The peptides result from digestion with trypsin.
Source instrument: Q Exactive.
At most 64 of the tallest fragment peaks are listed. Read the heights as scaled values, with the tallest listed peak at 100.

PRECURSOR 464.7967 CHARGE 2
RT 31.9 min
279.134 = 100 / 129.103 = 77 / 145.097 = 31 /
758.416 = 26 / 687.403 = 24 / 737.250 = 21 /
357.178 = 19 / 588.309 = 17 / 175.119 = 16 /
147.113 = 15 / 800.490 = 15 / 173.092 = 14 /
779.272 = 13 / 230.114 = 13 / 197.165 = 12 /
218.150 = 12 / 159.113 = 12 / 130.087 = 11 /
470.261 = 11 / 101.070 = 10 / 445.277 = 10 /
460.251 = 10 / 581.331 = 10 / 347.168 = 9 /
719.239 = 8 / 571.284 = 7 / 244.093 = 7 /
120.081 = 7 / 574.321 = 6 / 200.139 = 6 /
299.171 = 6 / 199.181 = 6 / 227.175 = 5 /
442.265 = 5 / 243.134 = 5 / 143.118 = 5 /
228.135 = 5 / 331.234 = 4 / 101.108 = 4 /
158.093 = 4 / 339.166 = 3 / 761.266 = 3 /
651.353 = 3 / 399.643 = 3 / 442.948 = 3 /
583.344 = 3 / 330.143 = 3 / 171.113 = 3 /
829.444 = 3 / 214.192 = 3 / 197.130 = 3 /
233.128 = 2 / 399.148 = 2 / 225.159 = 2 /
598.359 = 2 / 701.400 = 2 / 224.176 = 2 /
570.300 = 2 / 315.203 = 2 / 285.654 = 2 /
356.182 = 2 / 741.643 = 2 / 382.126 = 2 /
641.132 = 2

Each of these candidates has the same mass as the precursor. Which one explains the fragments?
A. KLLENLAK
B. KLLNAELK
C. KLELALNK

Best fit: A
b and y ions that find a matching peak: 8 for A, 4 for B and 4 for C.

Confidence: 0.99
Matched peaks: y1 (147.113), y2 (218.150), y3 (331.234), y4 (445.277), y5 (574.321), y6 (687.403), y7 (800.490), b5 (598.359), y1-H2O (129.103), y1-NH3 (130.087), y2-H2O (200.139), b2-H2O (224.176), b2-NH3 (225.159), b5-NH3 (581.331), a1 (101.108), a2 (214.192)
Likely interfering peptide: TAGLQIGDR [z=2] - b2 (173.092), y1 (175.119), b3 (230.114), y3 (347.168), y4 (460.251), y5 (588.309), y6 (701.400), y7 (758.416)